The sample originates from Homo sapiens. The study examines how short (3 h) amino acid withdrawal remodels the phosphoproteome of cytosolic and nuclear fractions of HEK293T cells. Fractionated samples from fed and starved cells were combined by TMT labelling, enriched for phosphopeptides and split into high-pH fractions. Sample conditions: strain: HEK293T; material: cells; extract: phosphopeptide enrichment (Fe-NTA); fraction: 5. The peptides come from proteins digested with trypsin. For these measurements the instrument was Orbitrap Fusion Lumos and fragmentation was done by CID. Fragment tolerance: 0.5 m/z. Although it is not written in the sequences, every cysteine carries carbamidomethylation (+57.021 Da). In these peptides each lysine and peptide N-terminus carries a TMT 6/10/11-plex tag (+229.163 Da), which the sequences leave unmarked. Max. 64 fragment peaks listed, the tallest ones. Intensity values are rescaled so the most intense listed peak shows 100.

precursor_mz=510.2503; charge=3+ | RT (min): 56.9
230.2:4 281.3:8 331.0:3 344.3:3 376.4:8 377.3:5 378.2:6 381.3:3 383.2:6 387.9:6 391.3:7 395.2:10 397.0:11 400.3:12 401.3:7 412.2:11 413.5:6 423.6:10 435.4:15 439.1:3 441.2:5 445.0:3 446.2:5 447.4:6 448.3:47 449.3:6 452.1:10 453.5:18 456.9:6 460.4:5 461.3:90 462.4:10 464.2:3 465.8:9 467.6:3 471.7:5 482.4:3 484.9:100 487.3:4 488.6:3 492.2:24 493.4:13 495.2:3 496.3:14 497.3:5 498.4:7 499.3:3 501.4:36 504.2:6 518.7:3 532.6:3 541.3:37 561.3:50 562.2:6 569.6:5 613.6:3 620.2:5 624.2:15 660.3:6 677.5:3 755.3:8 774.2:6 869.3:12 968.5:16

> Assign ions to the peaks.
448.3  y4
561.3  y5 +I
281.3  y5 2+
660.3  y6 +V
453.5  y8 2+ +MN
397.0  b1 +S[+79.9663]
624.2  b3 +QV
755.3  b4 +M
869.3  b5 +N
435.4  b5 2+
968.5  b6 +V
484.9  b6 2+
541.3  b7 2+ +I
492.2  b7-H3PO4 2+
449.3  y4 iso1
562.2  y5 iso1

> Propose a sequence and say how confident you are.
1. S[+79.9663]QVMNVIGSER (99%)